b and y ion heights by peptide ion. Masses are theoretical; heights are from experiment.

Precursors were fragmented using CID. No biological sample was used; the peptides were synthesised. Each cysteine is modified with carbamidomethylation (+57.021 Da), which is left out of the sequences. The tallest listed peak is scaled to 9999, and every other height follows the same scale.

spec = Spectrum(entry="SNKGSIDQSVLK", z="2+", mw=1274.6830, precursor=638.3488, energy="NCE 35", peakList={
    260.197: (400, "y2"),
    330.177: (1800, "b3"),
    359.265: (200, "y3"),
    387.199: (700, "b4"),
    446.297: (600, "y4"),
    474.231: (400, "b5"),
    574.356: (1400, "y5"),
    587.315: (800, "b6"),
    594.833: (900, "y11++"),
    689.383: (1600, "y6"),
    702.342: (900, "b7"),
    802.467: (900, "y7"),
    830.400: (300, "b8"),
    889.499: (1300, "y8"),
    917.432: (100, "b9"),
    946.520: (9999, "y9"),
    1016.501: (800, "b10"),
    1129.585: (800, "b11")
})

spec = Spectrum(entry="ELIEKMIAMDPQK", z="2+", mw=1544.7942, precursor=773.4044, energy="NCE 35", peakList={
    243.134: (600, "b2"),
    275.171: (100, "y2"),
    356.218: (300, "b3"),
    372.224: (9901, "y3"),
    372.702: (1200, "b6++"),
    401.710: (100, "y7++"),
    467.230: (200, "y8++"),
    485.261: (600, "b4"),
    487.251: (1899, "y4"),
    530.282: (200, "b9++"),
    531.278: (500, "y9++"),
    587.796: (200, "b10++"),
    595.799: (600, "y10++"),
    613.356: (600, "b5"),
    618.292: (1400, "y5"),
    652.341: (1800, "y11++"),
    689.329: (4899, "y6"),
    708.883: (1899, "y12++"),
    744.396: (1899, "b6"),
    802.413: (2500, "y7"),
    857.480: (2199, "b7"),
    928.517: (1500, "b8"),
    933.453: (4899, "y8"),
    1059.558: (2400, "b9"),
    1061.548: (2300, "y9"),
    1174.585: (9999, "b10"),
    1190.591: (1899, "y10"),
    1303.675: (500, "y11"),
    1399.696: (600, "b12")
})

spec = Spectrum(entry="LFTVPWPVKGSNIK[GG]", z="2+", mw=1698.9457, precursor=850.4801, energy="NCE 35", peakList={
    261.156: (900, "y1"),
    362.207: (1000, "b3"),
    374.240: (300, "y2"),
    461.276: (400, "b4"),
    488.283: (200, "y3"),
    571.819: (100, "y9++"),
    620.346: (3300, "y10++"),
    632.336: (500, "y5"),
    663.864: (300, "b12++"),
    669.880: (700, "y11++"),
    720.406: (600, "y12++"),
    744.408: (500, "b6"),
    760.431: (900, "y6"),
    793.938: (1100, "y13++"),
    841.461: (1800, "b7"),
    940.529: (200, "b8"),
    956.552: (2900, "y8"),
    1068.624: (200, "b9"),
    1125.646: (200, "b10"),
    1142.632: (400, "y9"),
    1212.678: (200, "b11"),
    1239.684: (9999, "y10"),
    1326.720: (600, "b12"),
    1338.753: (100, "y11"),
    1439.801: (1500, "y12")
})

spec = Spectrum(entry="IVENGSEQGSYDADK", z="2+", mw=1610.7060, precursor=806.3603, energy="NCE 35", peakList={
    262.140: (625, "y2"),
    333.177: (1406, "y3"),
    342.202: (1094, "b3"),
    448.204: (2968, "y4"),
    456.245: (937, "b4"),
    513.267: (469, "b5"),
    578.741: (625, "y11++"),
    600.299: (625, "b6"),
    611.267: (3437, "y5"),
    635.763: (781, "y12++"),
    698.299: (2344, "y6"),
    700.284: (9374, "y13++"),
    729.341: (1875, "b7"),
    749.818: (2187, "y14++"),
    755.321: (9999, "y7"),
    857.400: (2031, "b8"),
    883.379: (5312, "y8"),
    914.421: (781, "b9"),
    1001.453: (625, "b10"),
    1012.422: (4375, "y9"),
    1099.454: (3593, "y10"),
    1156.475: (4687, "y11"),
    1164.517: (1250, "b11"),
    1270.518: (6249, "y12"),
    1279.544: (1094, "b12"),
    1350.581: (1250, "b13"),
    1399.561: (4531, "y13"),
    1465.608: (1250, "b14")
})

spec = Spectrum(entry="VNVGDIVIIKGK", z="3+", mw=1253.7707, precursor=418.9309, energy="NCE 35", peakList={
    214.119: (1999, "b2"),
    279.702: (500, "y5++"),
    313.187: (700, "b3"),
    329.237: (300, "y6++"),
    332.229: (100, "y3"),
    385.779: (900, "y7++"),
    443.292: (700, "y8++"),
    445.313: (500, "y4"),
    471.803: (5800, "y9++"),
    485.235: (200, "b5"),
    521.337: (9999, "y10++"),
    558.397: (900, "y5"),
    578.358: (3999, "y11++"),
    598.320: (300, "b6"),
    657.466: (200, "y6"),
    697.388: (200, "b7")
})

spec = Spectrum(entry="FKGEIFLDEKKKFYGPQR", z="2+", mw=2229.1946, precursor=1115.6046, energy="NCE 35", peakList={
    400.230: (300, "y3"),
    457.252: (1300, "y4"),
    462.235: (300, "b4"),
    575.319: (900, "b5"),
    576.338: (300, "y9++"),
    620.315: (1899, "y5"),
    640.859: (200, "y10++"),
    698.373: (200, "y11++"),
    722.387: (800, "b6"),
    732.417: (100, "b12++"),
    754.915: (200, "y12++"),
    767.383: (5297, "y6"),
    828.449: (700, "y13++"),
    835.471: (1500, "b7"),
    884.991: (2400, "y14++"),
    895.478: (6298, "y7"),
    915.993: (100, "b15++"),
    949.512: (500, "y15++"),
    950.498: (5097, "b8"),
    978.023: (6298, "y16++"),
    1023.573: (4899, "y8"),
    1028.549: (500, "b17++"),
    1042.070: (1100, "y17++"),
    1079.541: (1899, "b9"),
    1151.668: (3899, "y9"),
    1207.636: (2400, "b10"),
    1280.711: (9999, "y10"),
    1335.731: (2800, "b11"),
    1395.738: (4799, "y11"),
    1463.826: (2099, "b12"),
    1508.822: (3200, "y12"),
    1610.894: (1000, "b13"),
    1655.890: (3501, "y13"),
    1768.974: (700, "y14"),
    1773.957: (1200, "b14"),
    1830.979: (400, "b15"),
    1955.039: (300, "y16")
})

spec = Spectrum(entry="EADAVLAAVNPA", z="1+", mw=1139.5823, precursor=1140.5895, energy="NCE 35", peakList={
    486.219: (200, "b5"),
    542.293: (300, "y6"),
    599.304: (300, "b6"),
    655.377: (200, "y7"),
    670.341: (1100, "b7"),
    741.378: (3999, "b8"),
    840.446: (9701, "b9"),
    954.489: (9999, "b10"),
    1011.547: (100, "y11"),
    1051.542: (600, "b11")
})

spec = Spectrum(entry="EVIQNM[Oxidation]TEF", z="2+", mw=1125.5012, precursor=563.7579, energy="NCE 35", peakList={
    166.086: (1899, "y1"),
    229.118: (500, "b2"),
    295.129: (500, "y2"),
    342.202: (900, "b3"),
    396.177: (1500, "y3"),
    470.261: (1899, "b4"),
    543.212: (1000, "y4"),
    584.304: (400, "b5"),
    657.255: (2600, "y5"),
    731.339: (1899, "b6"),
    785.313: (1899, "y6"),
    832.387: (1200, "b7"),
    898.398: (200, "y7"),
    961.430: (9999, "b8")
})

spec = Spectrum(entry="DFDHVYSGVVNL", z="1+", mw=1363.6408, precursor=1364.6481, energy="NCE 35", peakList={
    515.188: (900, "b4"),
    614.257: (3300, "b5"),
    751.398: (400, "y7"),
    777.320: (3501, "b6"),
    850.467: (200, "y8"),
    864.352: (1999, "b7"),
    921.374: (1899, "b8"),
    987.526: (1200, "y9"),
    1020.442: (9999, "b9"),
    1102.553: (500, "y10"),
    1119.510: (8300, "b10"),
    1233.553: (3999, "b11"),
    1249.621: (500, "y11")
})

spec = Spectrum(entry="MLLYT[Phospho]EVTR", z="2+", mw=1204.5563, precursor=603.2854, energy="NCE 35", peakList={
    175.119: (1100, "y1"),
    245.132: (5200, "b2"),
    276.167: (2500, "y2"),
    343.149: (1400, "y5++"),
    358.216: (4199, "b3"),
    375.235: (2300, "y3"),
    424.681: (600, "y6++"),
    481.223: (7797, "y7++"),
    504.278: (2600, "y4"),
    521.279: (2400, "b4"),
    537.765: (2800, "y8++"),
    685.292: (4399, "y5"),
    702.293: (700, "b5"),
    831.336: (1999, "b6"),
    848.355: (9101, "y6"),
    930.404: (1999, "b7"),
    961.439: (9999, "y7"),
    1031.452: (800, "b8"),
    1074.523: (800, "y8")
})

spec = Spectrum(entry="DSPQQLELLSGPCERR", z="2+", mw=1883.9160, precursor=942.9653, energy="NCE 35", peakList={
    331.220: (100, "y2"),
    665.351: (100, "y11++"),
    793.409: (200, "y13++"),
    841.936: (500, "y14++"),
    885.452: (9999, "y15++"),
    911.447: (200, "b8"),
    1087.568: (200, "y9")
})

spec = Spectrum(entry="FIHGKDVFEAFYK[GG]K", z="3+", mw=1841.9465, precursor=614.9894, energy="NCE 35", peakList={
    261.160: (652, "b2"),
    276.661: (870, "y3++"),
    349.685: (217, "b6++"),
    350.195: (652, "y4++"),
    385.713: (870, "y5++"),
    389.251: (1739, "y2"),
    398.219: (2173, "b3"),
    399.219: (870, "b7++"),
    450.235: (652, "y6++"),
    455.240: (652, "b4"),
    472.753: (3697, "b8++"),
    523.769: (1304, "y7++"),
    537.274: (4347, "b9++"),
    552.314: (7611, "y3"),
    573.303: (9999, "y8++"),
    583.335: (435, "b5"),
    646.327: (5000, "b11++"),
    694.864: (652, "y10++"),
    698.362: (652, "b6"),
    699.382: (8258, "y4"),
    723.375: (4564, "y11++"),
    727.859: (1304, "b12++"),
    770.420: (7611, "y5"),
    791.904: (6740, "y12++"),
    797.430: (1522, "b7"),
    848.446: (217, "y13++"),
    848.928: (3697, "b13++"),
    899.462: (2826, "y6"),
    944.499: (1304, "b8"),
    1046.531: (435, "y7"),
    1073.542: (652, "b9"),
    1144.579: (652, "b10"),
    1145.599: (435, "y8")
})

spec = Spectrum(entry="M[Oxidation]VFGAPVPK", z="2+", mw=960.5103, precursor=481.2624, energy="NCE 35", peakList={
    244.166: (1700, "y2"),
    247.111: (3601, "b2"),
    358.211: (100, "y7++"),
    394.180: (2300, "b3"),
    440.287: (1400, "y4"),
    451.201: (200, "b4"),
    511.324: (400, "y5"),
    522.238: (600, "b5"),
    568.345: (3999, "y6"),
    715.414: (9999, "y7"),
    718.359: (1700, "b7"),
    814.482: (200, "y8"),
    815.412: (200, "b8")
})